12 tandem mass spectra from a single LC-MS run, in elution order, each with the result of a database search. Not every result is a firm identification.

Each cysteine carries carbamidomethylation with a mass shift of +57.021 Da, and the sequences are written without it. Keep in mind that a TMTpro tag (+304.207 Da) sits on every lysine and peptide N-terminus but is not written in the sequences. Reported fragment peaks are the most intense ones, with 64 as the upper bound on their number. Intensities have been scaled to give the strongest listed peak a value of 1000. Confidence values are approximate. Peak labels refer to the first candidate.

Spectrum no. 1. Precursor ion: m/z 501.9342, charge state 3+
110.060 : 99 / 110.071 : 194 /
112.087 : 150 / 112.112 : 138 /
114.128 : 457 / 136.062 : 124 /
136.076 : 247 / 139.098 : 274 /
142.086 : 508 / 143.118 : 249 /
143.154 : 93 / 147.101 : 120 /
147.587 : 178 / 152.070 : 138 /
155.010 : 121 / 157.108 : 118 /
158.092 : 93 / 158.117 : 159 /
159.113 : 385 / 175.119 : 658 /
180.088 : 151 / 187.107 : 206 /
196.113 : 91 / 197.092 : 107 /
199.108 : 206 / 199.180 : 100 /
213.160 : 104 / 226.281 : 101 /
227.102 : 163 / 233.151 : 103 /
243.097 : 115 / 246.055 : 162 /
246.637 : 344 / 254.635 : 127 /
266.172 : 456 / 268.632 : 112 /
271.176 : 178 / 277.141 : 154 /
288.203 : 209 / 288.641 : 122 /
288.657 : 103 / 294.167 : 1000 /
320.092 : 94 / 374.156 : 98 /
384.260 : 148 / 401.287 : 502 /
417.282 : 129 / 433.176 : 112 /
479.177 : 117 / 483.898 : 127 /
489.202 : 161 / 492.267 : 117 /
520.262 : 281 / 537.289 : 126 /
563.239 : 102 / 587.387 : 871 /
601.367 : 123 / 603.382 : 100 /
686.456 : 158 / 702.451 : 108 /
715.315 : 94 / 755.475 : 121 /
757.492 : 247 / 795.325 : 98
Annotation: no ion series assigned
Sequence: not identified

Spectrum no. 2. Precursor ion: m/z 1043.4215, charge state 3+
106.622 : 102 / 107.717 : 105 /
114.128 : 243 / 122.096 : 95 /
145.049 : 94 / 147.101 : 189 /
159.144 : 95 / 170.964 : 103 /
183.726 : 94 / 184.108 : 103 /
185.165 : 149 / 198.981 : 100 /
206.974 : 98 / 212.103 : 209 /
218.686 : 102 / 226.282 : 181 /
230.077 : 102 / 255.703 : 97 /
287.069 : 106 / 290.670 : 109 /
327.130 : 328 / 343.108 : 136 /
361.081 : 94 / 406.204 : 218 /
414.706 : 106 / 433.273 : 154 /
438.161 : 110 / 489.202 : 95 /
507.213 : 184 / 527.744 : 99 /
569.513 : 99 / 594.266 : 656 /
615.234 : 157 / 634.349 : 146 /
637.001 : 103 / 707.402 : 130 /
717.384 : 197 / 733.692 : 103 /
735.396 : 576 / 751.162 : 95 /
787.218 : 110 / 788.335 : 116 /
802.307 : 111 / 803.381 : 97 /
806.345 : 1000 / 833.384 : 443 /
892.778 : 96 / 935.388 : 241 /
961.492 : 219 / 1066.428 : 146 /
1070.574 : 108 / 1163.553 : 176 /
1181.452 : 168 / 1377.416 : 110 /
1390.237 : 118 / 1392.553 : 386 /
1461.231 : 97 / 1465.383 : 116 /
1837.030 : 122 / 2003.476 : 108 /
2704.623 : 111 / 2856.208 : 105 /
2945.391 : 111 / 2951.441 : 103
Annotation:
- 406.204: y4
- 594.266: y6 +GM
- 806.345: y8 +PD
- 935.388: y9 +E
- 1066.428: y10 +M
- 1181.452: y11 +D
- 1392.553: y13 +PN
- 433.273: b1 +Q
- 634.349: b3 +NS
- 735.396: b4 +T
- 961.492: b6 +PE
- 1163.553: b8 +SD
- 788.335: y8-H2O
- 717.384: b4-H2O
- 707.402: a4
- 184.108: internal PN-CO
- 212.103: internal PN
- 230.077: internal DN
- 327.130: internal PND
- 787.218: internal PESDY[Phospho]D
Sequence: QNSTPESDY[Phospho]DNTPNDMEPDGMGSSR
ID confidence: moderate, 80%
Lower-ranked matches: QNSTPESDYDNT[Phospho]PNDMEPDGMGSSR (very weak, 15%)
These differ only in where the modification sits.

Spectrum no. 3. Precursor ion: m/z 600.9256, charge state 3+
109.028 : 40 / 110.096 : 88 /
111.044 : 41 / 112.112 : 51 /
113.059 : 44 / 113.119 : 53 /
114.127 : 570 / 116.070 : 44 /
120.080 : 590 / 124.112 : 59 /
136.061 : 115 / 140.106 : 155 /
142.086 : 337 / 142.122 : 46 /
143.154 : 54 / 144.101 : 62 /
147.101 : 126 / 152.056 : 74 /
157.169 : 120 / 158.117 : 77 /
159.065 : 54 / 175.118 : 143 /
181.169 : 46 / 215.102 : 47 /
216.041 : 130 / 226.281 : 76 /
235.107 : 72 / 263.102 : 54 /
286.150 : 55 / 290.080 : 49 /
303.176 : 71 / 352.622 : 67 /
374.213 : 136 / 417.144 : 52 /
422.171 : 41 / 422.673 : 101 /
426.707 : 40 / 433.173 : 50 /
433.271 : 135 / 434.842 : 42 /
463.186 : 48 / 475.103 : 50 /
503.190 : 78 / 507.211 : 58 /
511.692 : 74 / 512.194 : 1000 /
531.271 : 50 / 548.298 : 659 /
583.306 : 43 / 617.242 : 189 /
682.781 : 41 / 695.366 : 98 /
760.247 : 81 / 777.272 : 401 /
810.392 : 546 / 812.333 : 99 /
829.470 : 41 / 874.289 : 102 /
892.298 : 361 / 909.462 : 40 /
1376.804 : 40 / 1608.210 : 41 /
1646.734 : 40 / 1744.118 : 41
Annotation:
- 175.118: y1 +R
- 303.176: y2 +Q
- 374.213: y3 +A
- 617.242: y4 +Y[Phospho]
- 777.272: y5 +C
- 892.298: y6 +D
- 433.271: b1 +Q
- 548.298: b2 +D
- 695.366: b3 +F
- 810.392: b4 +D
- 909.462: b5 +V
- 286.150: y2-NH3
- 760.247: y5-NH3
- 874.289: y6-H2O
- 531.271: b2-NH3
- 215.102: internal DV
- 235.107: internal DF-CO
- 263.102: internal DF
- 475.103: internal CY[Phospho]A
- 120.080: imm(F)
- 216.041: imm(Y(ph))
Sequence: QDFDVDCY[Phospho]AQR
ID confidence: very strong, 99%
Explained intensity: 48% | Order taken from the database: none

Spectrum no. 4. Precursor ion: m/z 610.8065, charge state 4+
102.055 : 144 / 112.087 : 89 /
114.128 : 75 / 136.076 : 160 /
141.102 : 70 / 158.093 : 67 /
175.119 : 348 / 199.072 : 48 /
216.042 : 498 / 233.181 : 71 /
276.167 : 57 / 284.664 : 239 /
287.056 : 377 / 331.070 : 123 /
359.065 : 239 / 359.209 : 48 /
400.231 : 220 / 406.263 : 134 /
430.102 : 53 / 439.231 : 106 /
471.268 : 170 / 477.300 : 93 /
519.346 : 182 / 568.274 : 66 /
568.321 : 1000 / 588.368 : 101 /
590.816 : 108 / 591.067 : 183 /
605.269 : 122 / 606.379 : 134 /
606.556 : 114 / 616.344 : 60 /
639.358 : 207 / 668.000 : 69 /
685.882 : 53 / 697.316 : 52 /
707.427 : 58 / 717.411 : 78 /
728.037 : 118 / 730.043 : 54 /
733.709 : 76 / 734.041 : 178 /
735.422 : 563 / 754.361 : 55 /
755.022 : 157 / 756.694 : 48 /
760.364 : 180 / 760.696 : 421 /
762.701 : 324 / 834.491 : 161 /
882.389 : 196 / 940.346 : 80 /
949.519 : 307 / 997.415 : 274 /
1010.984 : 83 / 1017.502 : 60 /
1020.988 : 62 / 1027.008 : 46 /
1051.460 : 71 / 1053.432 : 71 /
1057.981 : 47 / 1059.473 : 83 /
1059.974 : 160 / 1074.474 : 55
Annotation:
- 175.119: y1 +R
- 276.167: y2 +T
- 439.231: y3 +Y
- 568.274: y4 +E
- 697.316: y5 +E
- 940.346: y6 +Y[Phospho]
- 1053.432: y7 +L
- 605.269: y8 2+ +R
- 477.300: b3 2+ +SKE
- 616.344: b5 2+ +YD
- 668.000: b10 3+
- 158.093: y1-NH3
- 685.882: b6-NH3 2+
- 606.556: precursor-NH3 4+
- 102.055: imm(E)
- 112.087: imm(R-NH3)
- 136.076: imm(Y)
- 216.042: imm(Y(ph))
Sequence: SKEYDRLY[Phospho]EEYTR
ID confidence: very strong, 99%
Explained intensity: 23% | Order taken from the database: S1-E3, Y4-D5

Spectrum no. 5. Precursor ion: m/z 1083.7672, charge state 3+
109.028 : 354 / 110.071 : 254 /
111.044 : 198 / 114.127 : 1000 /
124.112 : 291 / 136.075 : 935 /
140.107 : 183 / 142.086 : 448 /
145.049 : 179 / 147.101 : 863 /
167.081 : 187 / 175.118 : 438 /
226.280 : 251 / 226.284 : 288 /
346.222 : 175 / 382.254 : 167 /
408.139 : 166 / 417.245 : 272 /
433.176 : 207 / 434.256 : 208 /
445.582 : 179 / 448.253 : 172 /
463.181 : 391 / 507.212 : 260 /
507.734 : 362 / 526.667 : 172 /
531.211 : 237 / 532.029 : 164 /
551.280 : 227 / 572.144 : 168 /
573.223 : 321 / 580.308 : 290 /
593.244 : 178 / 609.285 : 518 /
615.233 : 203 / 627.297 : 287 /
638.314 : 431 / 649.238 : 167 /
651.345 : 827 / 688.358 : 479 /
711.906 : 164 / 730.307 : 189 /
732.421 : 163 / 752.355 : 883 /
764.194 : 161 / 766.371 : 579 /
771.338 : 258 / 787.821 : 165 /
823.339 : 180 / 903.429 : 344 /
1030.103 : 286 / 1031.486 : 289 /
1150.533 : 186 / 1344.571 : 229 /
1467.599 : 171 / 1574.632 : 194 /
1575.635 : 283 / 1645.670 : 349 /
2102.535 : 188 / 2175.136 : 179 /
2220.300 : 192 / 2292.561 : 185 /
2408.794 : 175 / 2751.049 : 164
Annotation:
- 175.118: y1 +R
- 417.245: y3 +LE
- 580.308: y4 +Y
- 651.345: y5 +A
- 766.371: y6 +D
- 903.429: y7 +H
- 1031.486: y8 +Q
- 434.256: b1 +E
- 638.314: b3 +GM[Oxidation]
- 752.355: b4 +N
- 507.734: y8-NH3 2+
- 730.307: y12-H3PO4 2+
- 1574.632: y13-H3PO4
- 787.821: y13-H3PO4 2+
- 1645.670: y14-H3PO4
- 823.339: y14-H3PO4 2+
- 688.358: b4-CH4SO
- 1150.533: b8-CH4SO
- 408.139: internal YDE
- 463.181: internal PSYD
- 110.071: imm(H)
- 136.075: imm(Y)
- 1575.635: y13-H3PO4 13C
Sequence: EGM[Oxidation]NPSYDEYADS[Phospho]DEDQHDAYLER
ID confidence: very strong, 99%
Explained intensity: 45% | Order taken from the database: G2-M3, P5-D16, L22-E23

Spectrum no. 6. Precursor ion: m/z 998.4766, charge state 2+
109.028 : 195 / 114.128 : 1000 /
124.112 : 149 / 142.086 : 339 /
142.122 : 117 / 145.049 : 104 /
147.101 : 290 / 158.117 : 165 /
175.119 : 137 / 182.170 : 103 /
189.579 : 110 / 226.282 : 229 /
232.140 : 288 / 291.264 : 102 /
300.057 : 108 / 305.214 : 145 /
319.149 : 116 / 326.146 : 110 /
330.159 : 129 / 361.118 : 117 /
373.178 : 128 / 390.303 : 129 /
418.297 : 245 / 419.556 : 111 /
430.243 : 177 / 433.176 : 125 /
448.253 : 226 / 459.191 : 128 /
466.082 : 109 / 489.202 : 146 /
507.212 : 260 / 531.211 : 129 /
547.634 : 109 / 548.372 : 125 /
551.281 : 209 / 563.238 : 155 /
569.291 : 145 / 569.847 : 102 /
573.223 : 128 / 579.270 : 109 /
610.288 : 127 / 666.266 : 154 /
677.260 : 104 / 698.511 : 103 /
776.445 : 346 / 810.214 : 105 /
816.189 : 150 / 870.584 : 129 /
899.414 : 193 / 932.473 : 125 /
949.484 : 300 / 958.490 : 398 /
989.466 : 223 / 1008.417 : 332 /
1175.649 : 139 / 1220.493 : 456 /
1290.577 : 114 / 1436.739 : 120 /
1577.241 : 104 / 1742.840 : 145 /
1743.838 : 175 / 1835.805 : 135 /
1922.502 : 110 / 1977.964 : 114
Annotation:
- 175.119: y1 +R
- 232.140: y2 +G
- 1008.417: y8
- 1220.493: y10 +PD
- 418.297: b1 +I
- 776.445: b5
- 666.266: y11-H2O 2+
- 390.303: a1
- 548.372: a3
- 949.484: precursor-H3PO4 2+
- 989.466: precursor-H2O 2+
- 305.214: cleaved tag
Sequence: IGTAEPDY[Phospho]GALYEGR
ID confidence: weak, 55%
Lower-ranked matches: IGTAEPDYGALY[Phospho]EGR (very weak, 35%)
These differ only in where the modification sits.

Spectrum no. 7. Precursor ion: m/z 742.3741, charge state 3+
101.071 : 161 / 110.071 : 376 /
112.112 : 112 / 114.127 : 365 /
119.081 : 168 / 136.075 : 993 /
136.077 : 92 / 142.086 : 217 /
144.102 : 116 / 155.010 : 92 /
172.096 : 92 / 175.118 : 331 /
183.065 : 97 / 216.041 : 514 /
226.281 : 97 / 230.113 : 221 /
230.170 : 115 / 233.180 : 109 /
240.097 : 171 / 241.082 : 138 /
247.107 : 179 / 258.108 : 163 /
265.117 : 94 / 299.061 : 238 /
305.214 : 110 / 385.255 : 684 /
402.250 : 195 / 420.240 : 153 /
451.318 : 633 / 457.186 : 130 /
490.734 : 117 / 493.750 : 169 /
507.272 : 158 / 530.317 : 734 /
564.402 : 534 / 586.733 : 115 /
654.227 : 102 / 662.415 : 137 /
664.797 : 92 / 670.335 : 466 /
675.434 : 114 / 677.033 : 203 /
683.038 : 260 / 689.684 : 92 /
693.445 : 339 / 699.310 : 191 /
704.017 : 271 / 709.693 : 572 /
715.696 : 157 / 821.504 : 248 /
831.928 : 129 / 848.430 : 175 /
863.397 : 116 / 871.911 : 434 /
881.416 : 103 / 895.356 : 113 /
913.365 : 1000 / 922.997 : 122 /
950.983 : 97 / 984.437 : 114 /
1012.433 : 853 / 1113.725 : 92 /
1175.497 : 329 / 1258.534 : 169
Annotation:
- 451.318: y1 +K
- 564.402: y2 +L
- 693.445: y3 +E
- 821.504: y4 +Q
- 420.240: b1 +D
- 507.272: b2 +S
- 670.335: b3 +Y
- 913.365: b4 +Y[Phospho]
- 1012.433: b5 +V
- 1175.497: b6 +Y
- 675.434: y3-H2O
- 402.250: y4-H2O 2+
- 895.356: b4-H2O
- 1258.534: b7-H2O
- 984.437: a5
- 101.071: imm(Q)
- 136.075: imm(Y)
- 216.041: imm(Y(ph))
- 305.214: cleaved tag
Sequence: DSYY[Phospho]VYTQQELK
ID confidence: very strong, 98%
Explained intensity: 45% | Order taken from the database: T7-Q8

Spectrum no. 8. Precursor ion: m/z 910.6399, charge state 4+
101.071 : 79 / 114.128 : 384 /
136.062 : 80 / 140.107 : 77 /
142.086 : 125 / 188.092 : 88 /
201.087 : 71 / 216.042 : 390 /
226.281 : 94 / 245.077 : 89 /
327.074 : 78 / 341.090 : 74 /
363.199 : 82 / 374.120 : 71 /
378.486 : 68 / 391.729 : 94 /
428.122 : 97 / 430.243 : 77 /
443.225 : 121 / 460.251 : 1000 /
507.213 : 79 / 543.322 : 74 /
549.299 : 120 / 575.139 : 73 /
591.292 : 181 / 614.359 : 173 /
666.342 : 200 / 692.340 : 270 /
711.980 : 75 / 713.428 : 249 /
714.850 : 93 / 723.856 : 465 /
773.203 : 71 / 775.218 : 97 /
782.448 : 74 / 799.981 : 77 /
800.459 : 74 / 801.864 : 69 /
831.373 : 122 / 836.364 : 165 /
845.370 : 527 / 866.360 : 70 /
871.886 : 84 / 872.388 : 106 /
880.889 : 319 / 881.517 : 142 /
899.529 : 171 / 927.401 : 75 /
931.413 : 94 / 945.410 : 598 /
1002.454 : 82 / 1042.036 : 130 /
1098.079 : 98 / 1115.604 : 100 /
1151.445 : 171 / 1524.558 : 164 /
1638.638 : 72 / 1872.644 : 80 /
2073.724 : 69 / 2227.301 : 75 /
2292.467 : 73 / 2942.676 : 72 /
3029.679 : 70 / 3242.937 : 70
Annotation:
- 363.199: y3 +STR
- 460.251: y4 +P
- 591.292: y5 +M
- 692.340: y6 +T
- 1151.445: y9 +DTY[Phospho]
- 1524.558: y12 +DEE
- 543.322: b2 +TH
- 614.359: b3 +A
- 713.428: b4 +V
- 800.459: b5 +S
- 899.529: b6 +V
- 1115.604: b8 +SE
- 666.342: b10 2+ +TD
- 723.856: b11 2+ +D
- 845.370: b12 2+ +Y[Phospho]
- 880.889: b13 2+ +A
- 945.410: b14 2+ +E
- 443.225: y4-NH3
- 782.448: b5-H2O
- 391.729: b5-H2O 2+
- 881.517: b6-H2O
- 549.299: b8-H2O 2+
- 714.850: b11-H2O 2+
- 836.364: b12-H2O 2+
- 871.886: b13-H2O 2+
- 201.087: internal AE
- 245.077: internal DE
- 374.120: internal DEE
- 575.139: internal TDDY[Phospho]
- 216.042: imm(Y(ph))
- 872.388: b13-H2O 2+ 13C
Sequence: THAVSVSETDDY[Phospho]AEIIDEEDTY[Phospho]TMPSTR
ID confidence: very strong, 98%
Explained intensity: 68% | Order taken from the database: T1-H2, S7-E8, T9-D10, D17-E19, D20-Y22, S26-R28

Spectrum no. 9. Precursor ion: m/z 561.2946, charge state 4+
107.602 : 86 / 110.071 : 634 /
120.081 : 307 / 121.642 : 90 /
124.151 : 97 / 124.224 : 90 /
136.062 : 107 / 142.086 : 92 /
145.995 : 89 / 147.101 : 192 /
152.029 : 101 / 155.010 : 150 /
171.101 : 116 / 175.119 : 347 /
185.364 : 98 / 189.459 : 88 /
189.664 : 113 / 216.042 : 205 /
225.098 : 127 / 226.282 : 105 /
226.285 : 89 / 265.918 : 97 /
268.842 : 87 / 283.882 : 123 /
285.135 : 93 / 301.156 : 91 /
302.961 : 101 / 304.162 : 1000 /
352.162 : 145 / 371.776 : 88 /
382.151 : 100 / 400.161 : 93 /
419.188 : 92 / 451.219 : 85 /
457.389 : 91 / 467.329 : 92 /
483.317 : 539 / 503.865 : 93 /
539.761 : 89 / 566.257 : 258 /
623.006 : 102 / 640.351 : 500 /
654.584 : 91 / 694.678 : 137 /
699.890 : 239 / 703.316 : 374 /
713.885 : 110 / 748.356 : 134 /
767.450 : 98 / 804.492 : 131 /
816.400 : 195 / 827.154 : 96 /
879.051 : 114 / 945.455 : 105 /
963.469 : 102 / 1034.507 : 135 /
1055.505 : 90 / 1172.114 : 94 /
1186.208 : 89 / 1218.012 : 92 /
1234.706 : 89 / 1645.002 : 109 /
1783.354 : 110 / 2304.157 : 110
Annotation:
- 175.119: y1 +R
- 304.162: y2 +E
- 419.188: y3 +D
- 566.257: y4 +F
- 703.316: y5 +H
- 352.162: y5 2+
- 816.400: y6 +I
- 963.469: y7 +F
- 1034.507: y8 +A
- 483.317: b3 2+ +LKD
- 640.351: b5 2+ +Y[Phospho]A
- 713.885: b6 2+ +F
- 945.455: y7-H2O
- 285.135: internal HF
- 400.161: internal HFD
- 110.071: imm(H)
- 120.081: imm(F)
- 216.042: imm(Y(ph))
Sequence: LKDY[Phospho]AFIHFDER
ID confidence: very strong, 99%
Explained intensity: 52% | Order taken from the database: L1-D3

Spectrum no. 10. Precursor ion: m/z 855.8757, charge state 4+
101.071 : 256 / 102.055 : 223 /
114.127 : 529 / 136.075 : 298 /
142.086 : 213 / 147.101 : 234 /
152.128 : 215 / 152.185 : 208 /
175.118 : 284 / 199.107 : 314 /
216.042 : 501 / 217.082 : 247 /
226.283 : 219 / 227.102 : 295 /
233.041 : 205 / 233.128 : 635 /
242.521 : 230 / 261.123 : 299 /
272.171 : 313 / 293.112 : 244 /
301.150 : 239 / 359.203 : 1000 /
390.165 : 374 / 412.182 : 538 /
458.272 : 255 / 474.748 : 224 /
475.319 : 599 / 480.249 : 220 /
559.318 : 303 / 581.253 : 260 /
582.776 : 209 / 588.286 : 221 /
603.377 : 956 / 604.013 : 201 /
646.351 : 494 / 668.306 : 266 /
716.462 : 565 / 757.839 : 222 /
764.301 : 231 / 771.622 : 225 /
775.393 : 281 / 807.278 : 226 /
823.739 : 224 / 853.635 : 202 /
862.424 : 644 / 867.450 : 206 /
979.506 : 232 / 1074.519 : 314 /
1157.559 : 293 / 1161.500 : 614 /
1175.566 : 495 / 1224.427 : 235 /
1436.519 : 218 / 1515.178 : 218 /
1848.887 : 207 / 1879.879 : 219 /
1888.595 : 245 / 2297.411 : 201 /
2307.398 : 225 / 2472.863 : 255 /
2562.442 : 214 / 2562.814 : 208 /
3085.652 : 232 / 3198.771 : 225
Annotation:
- 175.118: y1 +R
- 272.171: y2 +P
- 359.203: y3 +S
- 458.272: y4 +V
- 559.318: y5 +T
- 646.351: y6 +S
- 775.393: y7 +E
- 862.424: y8 +S
- 475.319: b2 +GI
- 603.377: b3 +Q
- 716.462: b4 +L
- 1074.519: b6 +Y[Phospho]D
- 1175.566: b7 +T
- 1161.500: y11-H3PO4
- 581.253: y11-H3PO4 2+
- 1157.559: b7-H2O
- 390.165: internal PYE
- 412.182: internal PEGQ
- 101.071: imm(Q)
- 102.055: imm(E)
- 136.075: imm(Y)
- 216.042: imm(Y(ph))
Sequence: GIQLY[Phospho]DTPYEPEGQSVDS[Phospho]DSESTVSPR
ID confidence: very strong, 98%
Explained intensity: 49% | Order taken from the database: G1-I2, Y5-D6, P8-D19

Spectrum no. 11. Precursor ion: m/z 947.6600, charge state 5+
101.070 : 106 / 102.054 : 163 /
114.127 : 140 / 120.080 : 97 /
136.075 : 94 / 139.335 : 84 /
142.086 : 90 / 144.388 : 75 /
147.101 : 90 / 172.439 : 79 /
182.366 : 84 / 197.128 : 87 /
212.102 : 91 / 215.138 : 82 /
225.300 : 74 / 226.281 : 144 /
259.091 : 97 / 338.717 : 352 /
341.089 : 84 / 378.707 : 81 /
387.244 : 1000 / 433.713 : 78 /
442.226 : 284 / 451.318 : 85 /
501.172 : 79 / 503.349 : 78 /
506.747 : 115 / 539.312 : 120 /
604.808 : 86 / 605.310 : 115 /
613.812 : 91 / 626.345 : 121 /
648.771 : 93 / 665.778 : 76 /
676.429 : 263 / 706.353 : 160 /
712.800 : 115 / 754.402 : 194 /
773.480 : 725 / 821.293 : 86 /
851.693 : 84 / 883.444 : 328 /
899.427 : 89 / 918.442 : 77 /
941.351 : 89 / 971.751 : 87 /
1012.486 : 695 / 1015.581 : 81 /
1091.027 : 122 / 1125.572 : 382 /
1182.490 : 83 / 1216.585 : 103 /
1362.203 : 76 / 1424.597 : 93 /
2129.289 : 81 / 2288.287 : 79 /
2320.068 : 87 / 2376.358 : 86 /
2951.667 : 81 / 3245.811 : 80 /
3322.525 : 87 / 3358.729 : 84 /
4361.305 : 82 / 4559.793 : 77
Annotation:
- 451.318: y1 +K
- 676.429: y3 +PQ
- 338.717: y3 2+
- 773.480: y4 +P
- 387.244: y4 2+
- 1015.581: y6 +NQ
- 539.312: b2 +AY
- 626.345: b3 +S
- 754.402: b4 +Q
- 883.444: b5 +E
- 1012.486: b6 +E
- 1125.572: b7 +I
- 197.128: internal IT-H2O
- 215.138: internal IT
- 259.091: internal EE
- 341.089: internal PY[Phospho]
- 101.070: imm(Q)
- 102.054: imm(E)
- 120.080: imm(F)
- 136.075: imm(Y)
Sequence: AYSQEEITQGFEETGDTLYAPY[Phospho]STHFQLQNQPPQK
ID confidence: weak, 45%
Lower-ranked matches: AYSQEEITQGFEETGDTLY[Phospho]APYSTHFQLQNQPPQK (weak, 40%)
These differ only in where the modification sits.

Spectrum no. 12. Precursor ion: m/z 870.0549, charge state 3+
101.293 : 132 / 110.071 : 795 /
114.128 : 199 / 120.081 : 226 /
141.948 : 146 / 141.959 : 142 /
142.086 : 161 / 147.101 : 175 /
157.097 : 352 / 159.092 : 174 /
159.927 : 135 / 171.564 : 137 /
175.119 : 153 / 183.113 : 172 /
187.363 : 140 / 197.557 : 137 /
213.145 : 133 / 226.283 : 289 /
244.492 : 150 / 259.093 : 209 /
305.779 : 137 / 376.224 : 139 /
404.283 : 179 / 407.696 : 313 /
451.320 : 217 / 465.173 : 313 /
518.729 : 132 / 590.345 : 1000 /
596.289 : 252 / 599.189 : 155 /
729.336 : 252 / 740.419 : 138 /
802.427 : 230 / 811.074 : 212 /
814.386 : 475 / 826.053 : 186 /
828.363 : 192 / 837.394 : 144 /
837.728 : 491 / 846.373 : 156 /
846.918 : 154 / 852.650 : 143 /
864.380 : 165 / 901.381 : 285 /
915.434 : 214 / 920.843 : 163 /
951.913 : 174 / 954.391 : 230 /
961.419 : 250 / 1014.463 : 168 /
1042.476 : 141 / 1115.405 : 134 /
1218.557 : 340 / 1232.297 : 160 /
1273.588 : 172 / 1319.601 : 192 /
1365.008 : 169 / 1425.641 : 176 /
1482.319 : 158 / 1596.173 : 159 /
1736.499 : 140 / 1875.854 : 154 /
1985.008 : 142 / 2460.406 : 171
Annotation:
- 175.119: y1 +R
- 404.283: b1 +V
- 590.345: b3 +AD
- 802.427: b5 +PD
- 596.289: b8 2+ +HDH
- 901.381: y7-H3PO4
- 1014.463: y8-H3PO4
- 1218.557: y10-H3PO4
- 1319.601: y11-H3PO4
- 846.918: b13-H3PO4 2+
- 837.394: precursor-H3PO4 3+
- 864.380: precursor-NH3 3+
- 465.173: internal DPDH
- 110.071: imm(H)
- 120.081: imm(F)
Sequence: VADPDHDHTGFLT[Phospho]EY[Phospho]VATR
ID confidence: moderate, 65%
Lower-ranked matches: VADPDHDHTGFLTEY[Phospho]VAT[Phospho]R (very weak, 30%)
These differ only in where the modification sits.

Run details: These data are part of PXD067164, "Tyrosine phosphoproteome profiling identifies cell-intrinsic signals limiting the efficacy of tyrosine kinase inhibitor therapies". Biological source: Homo sapiens. Tyrosine phosphoproteome profiling of tyrosine kinase-driven non-small cell lung cancer cell lines that are tolerant or sensitive to genotype-matched kinase inhibitors (MET, ALK, EGFR), comparing basal and inhibitor-treated phosphotyrosine signaling. Each run is one TMTpro multiplex combining several cell lines and treatment conditions for one driver kinase. Sample details: material: cultured cancer cells; medium: RPMI-1640 with 10% FBS; extract: phosphotyrosine peptide immunoprecipitation then Fe-NTA enrichment. Proteolytic enzyme: trypsin. Fragmentation was carried out by HCD, with Orbitrap Exploris 480 as the instrument.